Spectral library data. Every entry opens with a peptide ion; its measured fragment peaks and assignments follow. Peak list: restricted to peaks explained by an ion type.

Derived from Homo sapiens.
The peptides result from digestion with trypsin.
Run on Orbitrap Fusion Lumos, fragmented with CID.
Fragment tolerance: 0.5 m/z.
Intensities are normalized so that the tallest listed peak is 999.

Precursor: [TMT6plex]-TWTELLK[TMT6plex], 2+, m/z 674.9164
303.28|131 [a1]
331.26|421 [b1]
376.30|774 [y1]
489.39|836 [y2 or a2]
517.33|316 [b2]
590.38|81 [a3]
602.50|659 [y3]
618.42|339 [b3]
665.99|999 [precursor-H2O 2+]
713.54|63 [y4-H2O]
719.47|93 [a4]
731.56|431 [y4]
747.46|712 [b4]
832.62|695 [y5]
860.58|734 [b5]
973.59|644 [b6]
974.55|76 [b6 iso1]
1018.75|973 [y6]
Confidence: 0.99